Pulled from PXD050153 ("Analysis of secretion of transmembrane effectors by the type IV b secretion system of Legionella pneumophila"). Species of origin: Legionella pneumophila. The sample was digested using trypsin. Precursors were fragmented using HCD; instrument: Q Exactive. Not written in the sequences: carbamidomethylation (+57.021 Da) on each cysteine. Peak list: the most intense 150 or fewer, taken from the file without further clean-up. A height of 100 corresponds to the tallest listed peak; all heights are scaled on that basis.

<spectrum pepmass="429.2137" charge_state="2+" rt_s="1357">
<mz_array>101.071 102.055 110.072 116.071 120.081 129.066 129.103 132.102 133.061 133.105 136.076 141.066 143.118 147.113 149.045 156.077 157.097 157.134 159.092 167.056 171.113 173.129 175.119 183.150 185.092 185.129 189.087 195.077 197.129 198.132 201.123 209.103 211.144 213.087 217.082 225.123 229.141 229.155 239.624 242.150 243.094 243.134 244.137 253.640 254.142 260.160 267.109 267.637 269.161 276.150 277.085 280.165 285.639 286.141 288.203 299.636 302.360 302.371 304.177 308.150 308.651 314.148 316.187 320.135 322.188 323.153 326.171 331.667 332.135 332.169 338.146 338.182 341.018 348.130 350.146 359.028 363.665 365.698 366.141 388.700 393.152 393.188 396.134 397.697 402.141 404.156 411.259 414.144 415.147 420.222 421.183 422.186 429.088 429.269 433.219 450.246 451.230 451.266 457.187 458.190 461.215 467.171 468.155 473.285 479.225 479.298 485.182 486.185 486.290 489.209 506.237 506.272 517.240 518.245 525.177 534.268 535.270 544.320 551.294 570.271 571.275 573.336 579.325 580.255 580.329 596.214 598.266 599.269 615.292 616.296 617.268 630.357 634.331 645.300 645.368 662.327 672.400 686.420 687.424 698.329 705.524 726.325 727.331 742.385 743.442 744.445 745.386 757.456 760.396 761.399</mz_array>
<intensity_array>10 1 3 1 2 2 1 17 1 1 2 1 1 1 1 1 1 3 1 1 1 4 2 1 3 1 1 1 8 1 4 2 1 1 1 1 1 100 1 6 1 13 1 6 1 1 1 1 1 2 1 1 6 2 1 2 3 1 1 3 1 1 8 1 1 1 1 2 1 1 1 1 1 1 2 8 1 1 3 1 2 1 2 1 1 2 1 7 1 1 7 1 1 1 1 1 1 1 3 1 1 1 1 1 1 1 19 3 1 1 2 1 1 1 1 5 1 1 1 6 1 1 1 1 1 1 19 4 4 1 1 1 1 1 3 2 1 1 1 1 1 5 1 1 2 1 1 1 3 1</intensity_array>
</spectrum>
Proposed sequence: M(ox)EHALQL
Estimated confidence: highly likely
Modified residues: oxidation on M1
Calculated monoisotopic mass: 856.4113 Da
Error: +1.8 ppm
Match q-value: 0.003
Neutral mass: 856.413 Da
Order not shown by the fragments: M1-E2
What each peak is:
- Imm-Q, 101.07
- Imm-E, 102.06
- Imm-H, 110.07
- y1, 132.10
- y1 iso1, 133.11
- b2-CH4SO, 213.09
- y2-H2O, 242.15
- b4(2+), 243.09
- y2-NH3, 243.13
- y2-NH3 iso1, 244.14
- y2, 260.16
- b2, 277.09
- b5(2+), 299.64
- internal EHA-H2O, 320.14
- internal HAL, 322.19
- internal EHA, 338.15
- b3-CH4SO, 350.15
- b6(2+), 363.67
- b3-H2O, 396.13
- b3, 414.14
- b3 iso1, 415.15
- b4-CH4SO, 421.18
- b4-CH4SO iso1, 422.19
- internal HALQ, 450.25
- internal EHAL, 451.23
- a4, 457.19
- a4 iso1, 458.19
- b4-H2O, 467.17
- b4, 485.18
- b4 iso1, 486.19
- b5-CH4SO, 534.27
- b5-CH4SO iso1, 535.27
- a5, 570.27
- a5 iso1, 571.28
- b5-H2O, 580.26
- b5, 598.27
- b5 iso1, 599.27
- b6-CH4SO, 662.33
- a6, 698.33
- b6, 726.33
- b6 iso1, 727.33